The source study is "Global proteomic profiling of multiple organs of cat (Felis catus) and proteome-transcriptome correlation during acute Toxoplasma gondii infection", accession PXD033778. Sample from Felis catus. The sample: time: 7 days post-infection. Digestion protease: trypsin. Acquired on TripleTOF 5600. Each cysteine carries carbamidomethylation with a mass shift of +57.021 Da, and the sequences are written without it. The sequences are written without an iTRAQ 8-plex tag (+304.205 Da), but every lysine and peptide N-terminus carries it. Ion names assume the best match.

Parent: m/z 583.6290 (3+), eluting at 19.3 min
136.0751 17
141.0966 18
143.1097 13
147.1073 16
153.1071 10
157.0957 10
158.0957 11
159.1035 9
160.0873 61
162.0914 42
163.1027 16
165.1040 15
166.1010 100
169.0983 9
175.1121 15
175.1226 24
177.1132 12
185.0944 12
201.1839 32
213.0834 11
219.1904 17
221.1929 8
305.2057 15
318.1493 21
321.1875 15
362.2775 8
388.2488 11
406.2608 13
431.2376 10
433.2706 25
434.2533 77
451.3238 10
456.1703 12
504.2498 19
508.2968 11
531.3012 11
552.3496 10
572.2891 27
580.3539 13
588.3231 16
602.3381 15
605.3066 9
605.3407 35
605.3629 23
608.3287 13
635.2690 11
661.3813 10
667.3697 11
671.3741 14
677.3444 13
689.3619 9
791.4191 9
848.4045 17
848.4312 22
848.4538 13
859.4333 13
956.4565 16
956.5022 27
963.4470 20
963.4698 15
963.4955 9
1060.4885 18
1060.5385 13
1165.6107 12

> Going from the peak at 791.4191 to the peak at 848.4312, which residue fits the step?
The gap comes to 57.0121. The residue that fits is glycine (G), residue mass 57.0215.

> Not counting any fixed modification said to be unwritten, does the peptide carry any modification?
No, none.

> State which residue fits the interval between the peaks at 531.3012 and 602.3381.
The spacing comes out at 71.0369. That corresponds to alanine (A), residue mass 71.0371.

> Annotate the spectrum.
| m/z | ion |
|---|---|
| 508.30 | y4 |
| 605.34 | y5 |
| 791.42 | y7 |
| 848.43 | y8 |
| 963.45 | y9 |
| 1060.49 | y10 |
| 434.25 | b1 |
| 531.30 | b2 |
| 602.34 | b3 |
| 588.32 | y5-NH3 |
| 671.37 | b4-H2O |
| 406.26 | a1 |
| 456.17 | internal PDGGE |
| 136.08 | imm. Y |

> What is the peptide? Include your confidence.
EPASPDGGEPGYIR (confidence 99%)

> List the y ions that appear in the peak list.
y4, y5, y7, y8, y9 and y10.

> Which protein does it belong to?
ABC transporter domain-containing protein (ABCA3, A0ABI7WLN5), residues 195 to 208.

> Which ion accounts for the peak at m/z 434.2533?
At m/z 434.2533 the ion is b1, which denotes the first residue (E), charge 1+.